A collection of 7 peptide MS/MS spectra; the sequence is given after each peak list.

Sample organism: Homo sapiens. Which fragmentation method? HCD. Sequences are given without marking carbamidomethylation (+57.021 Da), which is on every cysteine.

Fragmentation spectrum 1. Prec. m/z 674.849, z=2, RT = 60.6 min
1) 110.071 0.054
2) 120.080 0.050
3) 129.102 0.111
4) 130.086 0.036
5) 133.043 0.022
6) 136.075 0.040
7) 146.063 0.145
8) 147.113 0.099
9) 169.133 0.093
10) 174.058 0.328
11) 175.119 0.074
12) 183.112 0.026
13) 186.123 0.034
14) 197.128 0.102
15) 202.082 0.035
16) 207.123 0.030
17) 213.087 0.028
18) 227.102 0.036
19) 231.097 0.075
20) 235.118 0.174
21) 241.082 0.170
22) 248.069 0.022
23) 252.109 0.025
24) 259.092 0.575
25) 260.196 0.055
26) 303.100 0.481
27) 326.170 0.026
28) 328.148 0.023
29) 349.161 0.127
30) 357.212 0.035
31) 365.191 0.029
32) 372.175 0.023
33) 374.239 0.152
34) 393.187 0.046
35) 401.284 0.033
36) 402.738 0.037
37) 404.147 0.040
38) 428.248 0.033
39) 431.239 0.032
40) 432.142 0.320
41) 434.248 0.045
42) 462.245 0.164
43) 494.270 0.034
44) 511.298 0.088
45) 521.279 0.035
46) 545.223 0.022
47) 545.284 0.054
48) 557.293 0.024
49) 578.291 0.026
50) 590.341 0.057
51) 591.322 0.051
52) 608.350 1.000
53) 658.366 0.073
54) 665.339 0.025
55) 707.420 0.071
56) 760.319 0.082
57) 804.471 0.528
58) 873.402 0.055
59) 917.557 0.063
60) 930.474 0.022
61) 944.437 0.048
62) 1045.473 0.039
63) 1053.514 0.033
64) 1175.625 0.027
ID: (ac)-MEELPVPHNIK
Confidence in the match: 0.99
Close rivals: none found
Intensity explained: 84%; Taxon: Homo sapiens; Observed mass: 1347.683 Da
Labelled peaks: y5+ = 608.350 | internal-EE = 259.092 | y7+ = 804.471 | b2+ = 303.100 | b1+ = 174.058 | b3+ = 432.142 | internal-PH = 235.118 | internal-EE-H2O = 241.082 | internal-PHNI = 462.245 | y3+ = 374.239 | a1+ = 146.063 | internal-PHN = 349.161 | y1-H2O+ = 129.102 | internal-PV = 197.128 | y1+ = 147.113 | internal-PV-CO = 169.133 | y4+ = 511.298 | internal-EE-CO = 231.097 | internal-PVPHNI = 658.366 | y6+ = 707.420 | y8+ = 917.557 | y2+ = 260.196 | imm(H) = 110.071 | internal-PVPHN = 545.284 | y5-NH3+ = 591.322 | a3+ = 404.147 | y7++ = 402.738 | y1-NH3+ = 130.086 | y3-NH3+ = 357.212 | y4-NH3+ = 494.270 | internal-PVPH = 431.239 | internal-PH-CO = 207.123 | internal-HNI = 365.191 | internal-HN = 252.109 | internal-EEL = 372.175 | b4+ = 545.223

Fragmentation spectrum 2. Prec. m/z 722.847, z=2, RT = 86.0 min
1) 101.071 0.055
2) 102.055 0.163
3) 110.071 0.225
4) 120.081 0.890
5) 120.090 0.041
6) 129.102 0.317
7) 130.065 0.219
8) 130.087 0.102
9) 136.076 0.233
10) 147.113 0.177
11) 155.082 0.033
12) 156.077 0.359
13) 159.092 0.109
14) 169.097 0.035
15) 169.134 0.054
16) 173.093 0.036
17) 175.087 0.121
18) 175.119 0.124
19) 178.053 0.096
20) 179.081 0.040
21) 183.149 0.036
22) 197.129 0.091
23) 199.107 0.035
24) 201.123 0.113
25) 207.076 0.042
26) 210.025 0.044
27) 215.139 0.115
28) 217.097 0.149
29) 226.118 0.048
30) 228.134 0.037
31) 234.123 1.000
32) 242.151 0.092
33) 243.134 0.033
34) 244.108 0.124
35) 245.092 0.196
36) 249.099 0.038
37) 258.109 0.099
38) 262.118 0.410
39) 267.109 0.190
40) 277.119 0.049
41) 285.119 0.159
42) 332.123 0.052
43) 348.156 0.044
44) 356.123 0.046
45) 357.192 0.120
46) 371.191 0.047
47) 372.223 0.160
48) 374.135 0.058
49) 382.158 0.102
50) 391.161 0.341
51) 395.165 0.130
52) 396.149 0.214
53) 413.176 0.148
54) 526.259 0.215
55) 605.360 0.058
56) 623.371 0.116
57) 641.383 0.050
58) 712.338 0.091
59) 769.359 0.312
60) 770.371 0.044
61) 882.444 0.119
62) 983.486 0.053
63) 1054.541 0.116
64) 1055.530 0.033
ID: NFEATLGWLQEH
Confidence in the match: 0.99
Close rivals: none found
Intensity explained: 70%; Taxon: Homo sapiens; Observed mass: 1443.679 Da
Labelled peaks: a2+ = 234.123 | imm(F) = 120.081 | b2+ = 262.118 | y1+ = 156.077 | b3+ = 391.161 | y6+ = 769.359 | imm(H) = 110.071 | y4+ = 526.259 | y3-NH3+ = 396.149 | b2-NH3+ = 245.092 | y2-H2O+ = 267.109 | imm(E) = 102.055 | y2+ = 285.119 | y3+ = 413.176 | y3-H2O+ = 395.165 | b2-H2O+ = 244.108 | internal-LGW = 357.192 | y7+ = 882.444 | y9+ = 1054.541 | internal-TL = 215.139 | imm(W) = 159.092 | internal-QE = 258.109 | internal-LQ = 242.151 | internal-TL-H2O = 197.129 | y5+ = 712.338 | b3-NH3+ = 374.135 | imm(Q) = 101.071 | y8+ = 983.486 | internal-FE = 277.119 | internal-LQE = 371.191 | internal-FEA = 348.156 | internal-AT = 173.093 | internal-AT-H2O = 155.082

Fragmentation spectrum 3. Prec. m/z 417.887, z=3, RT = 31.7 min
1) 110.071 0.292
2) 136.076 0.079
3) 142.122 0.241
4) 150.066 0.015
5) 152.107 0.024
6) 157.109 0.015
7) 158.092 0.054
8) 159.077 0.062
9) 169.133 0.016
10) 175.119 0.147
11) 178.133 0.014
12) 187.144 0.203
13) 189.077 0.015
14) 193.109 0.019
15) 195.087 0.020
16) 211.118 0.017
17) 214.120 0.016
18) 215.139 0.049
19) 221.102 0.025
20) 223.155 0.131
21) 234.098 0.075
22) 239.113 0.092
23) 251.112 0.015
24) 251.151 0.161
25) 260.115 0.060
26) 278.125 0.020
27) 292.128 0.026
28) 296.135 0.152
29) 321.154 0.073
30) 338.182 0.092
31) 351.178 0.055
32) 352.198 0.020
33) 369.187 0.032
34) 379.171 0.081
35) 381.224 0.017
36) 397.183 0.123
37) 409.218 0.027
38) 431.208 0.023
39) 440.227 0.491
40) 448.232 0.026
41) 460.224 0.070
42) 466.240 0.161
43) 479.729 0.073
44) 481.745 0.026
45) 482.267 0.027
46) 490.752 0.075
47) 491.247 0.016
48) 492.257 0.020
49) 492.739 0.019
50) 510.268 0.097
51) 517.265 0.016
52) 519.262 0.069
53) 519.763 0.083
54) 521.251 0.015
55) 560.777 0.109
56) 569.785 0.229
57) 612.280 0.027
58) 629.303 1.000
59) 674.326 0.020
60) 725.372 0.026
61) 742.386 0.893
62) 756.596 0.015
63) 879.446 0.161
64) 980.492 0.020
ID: ITGTHLYQYR
Confidence in the match: 0.99
Close rivals: none found
Intensity explained: 84%; Taxon: Homo sapiens; Observed mass: 1250.639 Da
Labelled peaks: y4+ = 629.303 | y5+ = 742.386 | y6++ = 440.227 | imm(H) = 110.071 | y9++ = 569.785 | a2+ = 187.144 | internal-HL = 251.151 | y6+ = 879.446 | y3+ = 466.240 | internal-GTH = 296.135 | y1+ = 175.119 | internal-HL-CO = 223.155 | internal-TGTH = 397.183 | y9-H2O++ = 560.777 | b5+ = 510.268 | y2+ = 338.182 | internal-TH = 239.113 | y8++ 13C = 519.763 | imm(Y) = 136.076 | y7++ = 490.752 | y2-NH3+ = 321.154 | y8++ = 519.262 | internal-TG = 159.077 | y1-NH3+ = 158.092 | b2+ = 215.139 | internal-GTHL = 409.218 | y4-NH3+ = 612.280 | internal-YQ = 292.128 | y7-H2O++ = 481.745 | y3-H2O+ = 448.232 | internal-TH-H2O = 221.102 | internal-THL = 352.198 | y7+ = 980.492 | b5-H2O+ = 492.257 | internal-GTH-H2O = 278.125 | internal-TH-CO = 211.118 | y1-H2O+ = 157.109

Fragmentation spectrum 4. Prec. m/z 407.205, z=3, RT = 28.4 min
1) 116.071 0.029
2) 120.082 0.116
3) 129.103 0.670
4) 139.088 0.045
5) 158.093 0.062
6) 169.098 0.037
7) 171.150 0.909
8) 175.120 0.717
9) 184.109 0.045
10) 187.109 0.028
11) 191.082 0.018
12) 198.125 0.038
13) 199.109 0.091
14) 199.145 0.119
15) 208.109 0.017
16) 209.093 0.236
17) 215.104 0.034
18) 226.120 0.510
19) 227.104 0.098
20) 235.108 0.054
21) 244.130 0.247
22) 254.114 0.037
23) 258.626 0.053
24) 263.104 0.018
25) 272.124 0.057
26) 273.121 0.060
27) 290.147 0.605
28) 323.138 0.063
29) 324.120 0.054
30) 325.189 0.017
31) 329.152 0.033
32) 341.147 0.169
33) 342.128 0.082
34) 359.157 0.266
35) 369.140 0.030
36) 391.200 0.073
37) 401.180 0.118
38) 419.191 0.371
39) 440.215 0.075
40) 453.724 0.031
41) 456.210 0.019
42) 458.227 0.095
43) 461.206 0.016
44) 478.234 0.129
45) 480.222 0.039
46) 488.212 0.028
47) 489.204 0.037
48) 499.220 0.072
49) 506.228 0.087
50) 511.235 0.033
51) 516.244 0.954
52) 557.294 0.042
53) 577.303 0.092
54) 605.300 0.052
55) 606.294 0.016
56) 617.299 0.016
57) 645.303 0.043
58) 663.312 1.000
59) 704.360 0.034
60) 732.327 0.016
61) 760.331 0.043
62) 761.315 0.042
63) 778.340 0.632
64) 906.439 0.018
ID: VVDKDFPEDR
Confidence in the match: 0.99
Close rivals: none found
Intensity explained: 75%; Observed mass: 1218.593 Da
Labelled peaks: y5+ = 663.312 | y4+ = 516.244 | a2+ = 171.150 | y1+ = 175.120 | y6+ = 778.340 | y2+ = 290.147 | y3+ = 419.191 | internal-DKD = 359.157 | internal-DK = 244.130 | internal-PE-H2O = 209.093 | b2+ = 199.145 | y3-H2O+ = 401.180 | imm(F) = 120.082 | internal-PE = 227.104 | internal-VDKD = 458.227 | internal-PE-CO = 199.109 | internal-DKDF = 506.228 | internal-KDF = 391.200 | y4-NH3+ = 499.220 | y1-NH3+ = 158.093 | y2-NH3+ = 273.121 | internal-DF-CO = 235.108 | y4++ = 258.626 | y6-H2O+ = 760.331 | y5-H2O+ = 645.303 | b5+ = 557.294 | y6-NH3+ = 761.315 | internal-DFPE = 489.204 | b6+ = 704.360 | internal-VD = 215.104 | y8++ = 511.235 | y7++ = 453.724 | internal-VD-CO = 187.109 | internal-DF = 263.104 | y7+ = 906.439

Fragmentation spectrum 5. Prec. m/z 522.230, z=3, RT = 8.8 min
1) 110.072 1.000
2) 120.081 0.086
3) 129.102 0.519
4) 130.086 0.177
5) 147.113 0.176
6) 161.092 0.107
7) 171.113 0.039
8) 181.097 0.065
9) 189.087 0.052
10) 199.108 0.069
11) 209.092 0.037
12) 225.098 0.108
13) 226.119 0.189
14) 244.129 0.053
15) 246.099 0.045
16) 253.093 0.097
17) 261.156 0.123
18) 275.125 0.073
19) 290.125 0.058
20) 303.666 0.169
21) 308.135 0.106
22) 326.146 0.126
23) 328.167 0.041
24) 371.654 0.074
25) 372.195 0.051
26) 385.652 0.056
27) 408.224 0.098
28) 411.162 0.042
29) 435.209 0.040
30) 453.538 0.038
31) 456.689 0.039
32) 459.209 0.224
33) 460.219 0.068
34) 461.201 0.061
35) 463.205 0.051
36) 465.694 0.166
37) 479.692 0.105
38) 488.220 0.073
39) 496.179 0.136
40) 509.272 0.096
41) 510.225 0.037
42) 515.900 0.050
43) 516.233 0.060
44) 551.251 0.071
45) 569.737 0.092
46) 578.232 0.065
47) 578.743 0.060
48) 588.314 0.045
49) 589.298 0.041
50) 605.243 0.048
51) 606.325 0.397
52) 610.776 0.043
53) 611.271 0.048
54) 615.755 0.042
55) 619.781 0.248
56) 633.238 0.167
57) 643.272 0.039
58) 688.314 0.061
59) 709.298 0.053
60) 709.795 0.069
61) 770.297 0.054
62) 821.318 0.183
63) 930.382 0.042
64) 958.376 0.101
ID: TSHHDQDHPTFNK via the M+1 peak
Confidence in the match: 0.90
Close rivals: none found
Intensity explained: 84%; Taxon: Homo sapiens; Observed mass: 1563.668 Da (M+1 peak)
Labelled peaks: imm(H) = 110.072 | y1-H2O+ = 129.102 | y5+ = 606.325 | y10++ = 619.781 | y11+++ = 459.209 | b7+ = 821.318 | y1-NH3+ = 130.086 | y1+ = 147.113 | y5++ = 303.666 | internal-HDQD = 496.179 | b3+ = 326.146 | y2+ = 261.156 | internal-SH = 225.098 | a2+ = 161.092 | b3-H2O+ = 308.135 | b8++ = 479.692 | b8+ = 958.376 | y3+ = 408.224 | internal-HD = 253.093 | y4+ = 509.272 | b10-H2O++ = 569.737 | imm(F) = 120.081 | internal-HH = 275.125 | y12+++ = 488.220 | y9++ = 551.251 | internal-PT = 199.108 | b12++ 13C = 709.795 | internal-PTFN = 460.219 | b5+ = 578.232 | internal-PT-H2O = 181.097 | y11++ = 688.314 | p-NH3+++ = 516.233 | b10++ = 578.743 | b12++ = 709.298 | y2-NH3+ = 244.129 | b2+ = 189.087 | b4+ = 463.205 | y6++ = 372.195 | p-H2O+++ = 515.900 | y10-NH3++ = 611.271 | y5-H2O+ = 588.314 | y10-H2O++ = 610.776 | b7++ = 411.162 | a8+ = 930.382 | y5-NH3+ = 589.298 | a4+ = 435.209 | b11-H2O++ = 643.272 | internal-PT-CO = 171.113

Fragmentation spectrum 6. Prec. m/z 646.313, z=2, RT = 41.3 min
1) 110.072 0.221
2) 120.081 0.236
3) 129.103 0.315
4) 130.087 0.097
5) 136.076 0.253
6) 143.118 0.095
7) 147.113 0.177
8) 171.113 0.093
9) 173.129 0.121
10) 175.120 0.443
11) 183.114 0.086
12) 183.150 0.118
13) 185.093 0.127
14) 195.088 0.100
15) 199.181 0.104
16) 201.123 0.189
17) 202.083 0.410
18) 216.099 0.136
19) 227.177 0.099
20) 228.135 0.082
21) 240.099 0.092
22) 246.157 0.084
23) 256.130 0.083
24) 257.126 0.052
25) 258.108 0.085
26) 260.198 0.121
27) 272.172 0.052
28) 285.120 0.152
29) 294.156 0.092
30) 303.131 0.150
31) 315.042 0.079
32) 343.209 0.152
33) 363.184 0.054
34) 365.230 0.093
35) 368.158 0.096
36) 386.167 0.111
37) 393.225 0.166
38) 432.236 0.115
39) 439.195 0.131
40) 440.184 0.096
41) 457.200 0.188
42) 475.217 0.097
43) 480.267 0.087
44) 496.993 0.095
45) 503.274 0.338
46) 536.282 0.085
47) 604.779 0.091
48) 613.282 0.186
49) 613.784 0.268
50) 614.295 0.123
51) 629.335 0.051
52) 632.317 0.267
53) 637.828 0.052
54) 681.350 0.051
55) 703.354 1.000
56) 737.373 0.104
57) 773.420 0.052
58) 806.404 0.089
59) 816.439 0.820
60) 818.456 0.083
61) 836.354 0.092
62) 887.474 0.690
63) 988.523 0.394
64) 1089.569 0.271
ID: SNTTAIAEAWAR via the M+1 peak
Confidence in the match: 0.90
Close rivals: none found
Intensity explained: 50%; Observed mass: 1290.611 Da (M+1 peak)
Labelled peaks: y6+ = 703.354 | y7+ = 816.439 | y8+ = 887.474 | y1+ = 175.120 | b2+ = 202.083 | y9+ = 988.523 | y4+ = 503.274 | y10+ = 1089.569 | y5+ = 632.317 | b3-H2O+ = 285.120 | b3+ = 303.131 | internal-NT = 216.099 | y3+ = 432.236 | b4-H2O+ = 386.167 | b5+ = 475.217 | y10-H2O++ = 536.282 | y2+ = 246.157

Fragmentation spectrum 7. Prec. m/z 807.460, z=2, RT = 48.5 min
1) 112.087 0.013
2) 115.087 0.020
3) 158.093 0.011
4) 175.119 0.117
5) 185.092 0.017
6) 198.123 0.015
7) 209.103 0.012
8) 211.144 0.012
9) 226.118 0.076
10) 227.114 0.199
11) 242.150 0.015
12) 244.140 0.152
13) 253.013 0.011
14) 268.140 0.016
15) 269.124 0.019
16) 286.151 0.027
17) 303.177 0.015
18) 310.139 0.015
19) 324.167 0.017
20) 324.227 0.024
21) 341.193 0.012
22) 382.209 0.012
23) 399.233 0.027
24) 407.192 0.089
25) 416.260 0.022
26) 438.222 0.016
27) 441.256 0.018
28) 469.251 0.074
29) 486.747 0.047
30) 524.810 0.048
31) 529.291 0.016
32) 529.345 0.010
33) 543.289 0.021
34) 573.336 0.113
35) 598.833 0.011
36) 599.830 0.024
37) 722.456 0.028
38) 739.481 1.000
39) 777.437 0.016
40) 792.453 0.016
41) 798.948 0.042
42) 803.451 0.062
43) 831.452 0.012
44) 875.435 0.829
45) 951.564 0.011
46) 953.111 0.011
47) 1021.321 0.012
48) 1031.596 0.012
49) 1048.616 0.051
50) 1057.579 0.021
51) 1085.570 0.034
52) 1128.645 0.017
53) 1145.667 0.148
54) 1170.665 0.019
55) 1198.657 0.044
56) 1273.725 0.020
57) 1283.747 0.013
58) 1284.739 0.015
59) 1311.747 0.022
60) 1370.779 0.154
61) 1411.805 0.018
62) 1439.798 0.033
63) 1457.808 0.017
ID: SRPQPPPDPLLLQR
Confidence in the match: 0.99
Close rivals: none found
Intensity explained: 93%; Taxon: Homo sapiens; Observed mass: 1612.905 Da
Labelled peaks: y6+ = 739.481 | b8+ = 875.435 | b2-NH3+ = 227.114 | y12+ = 1370.779 | b2+ = 244.140 | y10+ = 1145.667 | y1+ = 175.119 | y10++ = 573.336 | internal-PPPD = 407.192 | internal-PQ = 226.118 | b4+ = 469.251 | y9+ = 1048.616 | y9++ = 524.810 | b9++ = 486.747 | b11+ = 1198.657 | p-NH3++ = 798.948 | b10+ = 1085.570 | b13+ = 1439.798 | y6-NH3+ = 722.456 | y3-NH3+ = 399.233 | y2-NH3+ = 286.151 | b11++ = 599.830 | internal-PLL = 324.227 | b12+ = 1311.747 | y3+ = 416.260 | b10++ = 543.289 | a10+ = 1057.579 | y11+ = 1273.725 | a11+ = 1170.665 | a4+ = 441.256 | a13+ = 1411.805 | y10-NH3+ = 1128.645 | b3-NH3+ = 324.167 | b8++ = 438.222 | internal-PPD = 310.139 | internal-LQ = 242.150 | y2+ = 303.177 | internal-PQ-CO = 198.123 | a12+ 13C = 1284.739 | imm(R-NH3) = 112.087 | a12+ = 1283.747 | b3+ = 341.193 | internal-PL = 211.144 | y9-NH3+ = 1031.596 | y8+ = 951.564 | y1-NH3+ = 158.093 | y4+ = 529.345